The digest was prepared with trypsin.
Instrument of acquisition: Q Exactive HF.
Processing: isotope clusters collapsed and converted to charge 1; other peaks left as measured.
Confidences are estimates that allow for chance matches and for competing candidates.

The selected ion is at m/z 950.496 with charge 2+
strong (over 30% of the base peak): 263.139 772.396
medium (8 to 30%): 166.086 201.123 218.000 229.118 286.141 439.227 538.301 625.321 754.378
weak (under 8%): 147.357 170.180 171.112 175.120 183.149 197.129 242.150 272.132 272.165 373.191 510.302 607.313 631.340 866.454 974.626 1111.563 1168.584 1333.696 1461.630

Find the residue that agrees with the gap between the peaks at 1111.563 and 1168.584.
Here the gap is 57.021, a match for glycine (G) with its residue mass of 57.021.

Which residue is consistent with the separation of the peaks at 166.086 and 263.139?
A gap of 97.053 fits proline (P), residue mass 97.053.

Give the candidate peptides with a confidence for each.
ISTHVSFPLEGLDLQPF (prob. 0.99)

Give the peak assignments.
263.139	y2
772.396	b7
201.123	b2
754.378	b7-18
166.086	y1
625.321	b6
538.301	b5
229.118	internal LD
286.141	internal GLD
439.227	b4
607.313	b6-18
1168.584	b11
242.150	internal LQ
510.302	a5
171.112	internal GL
1111.563	b10

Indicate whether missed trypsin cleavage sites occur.
None were missed.